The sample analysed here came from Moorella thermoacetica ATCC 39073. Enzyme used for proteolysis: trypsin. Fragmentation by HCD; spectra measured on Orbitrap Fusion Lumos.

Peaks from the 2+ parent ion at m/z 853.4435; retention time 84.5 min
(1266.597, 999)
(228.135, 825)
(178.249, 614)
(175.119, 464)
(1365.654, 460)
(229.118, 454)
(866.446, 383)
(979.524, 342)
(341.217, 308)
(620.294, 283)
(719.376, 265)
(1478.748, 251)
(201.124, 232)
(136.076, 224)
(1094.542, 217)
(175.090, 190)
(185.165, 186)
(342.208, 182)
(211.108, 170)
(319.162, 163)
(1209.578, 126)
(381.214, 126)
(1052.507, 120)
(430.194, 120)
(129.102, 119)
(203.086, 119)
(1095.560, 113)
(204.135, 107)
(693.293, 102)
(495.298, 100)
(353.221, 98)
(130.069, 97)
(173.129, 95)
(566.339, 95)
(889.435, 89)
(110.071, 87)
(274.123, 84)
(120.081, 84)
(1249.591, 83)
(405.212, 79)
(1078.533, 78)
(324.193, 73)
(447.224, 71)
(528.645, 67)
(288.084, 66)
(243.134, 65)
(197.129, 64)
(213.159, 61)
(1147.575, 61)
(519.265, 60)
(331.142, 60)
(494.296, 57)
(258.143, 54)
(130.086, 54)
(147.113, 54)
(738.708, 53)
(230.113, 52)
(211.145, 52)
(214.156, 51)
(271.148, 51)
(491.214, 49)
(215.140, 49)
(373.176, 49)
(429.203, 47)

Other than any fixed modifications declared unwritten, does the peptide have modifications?
Modifications to report: none.

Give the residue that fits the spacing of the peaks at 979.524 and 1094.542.
The residue mass of aspartate (D) is 115.027, which matches the gap of 115.018.

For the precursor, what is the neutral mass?
1704.872 Da, which is the difference m/z − 1.00728 multiplied by 2.

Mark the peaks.
- imm F, 120.08
- internal VT-CO, 173.13
- y1, 175.12
- internal LV-CO, 185.17
- internal VT, 201.12
- b2-NH3, 211.11
- internal LV, 213.16
- b2, 228.14
- internal DL, 229.12
- internal GDD, 288.08
- b3-NH3, 324.19
- b3, 341.22
- y3, 405.21
- internal DDLF, 491.21
- y5, 620.29
- y6, 719.38
- y7, 866.45
- y8, 979.52
- y9, 1094.54
- y10, 1209.58
- y11-NH3, 1249.59
- y11, 1266.60
- y12, 1365.65
- y13, 1478.75

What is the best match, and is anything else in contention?
  VQLVGDDLFVTNTER	confident, 99%

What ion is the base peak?
mz=1266.597; ion=y11; description=the last 11 residues (GDDLFVTNTER), charge 1+

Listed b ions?
b2 and b3.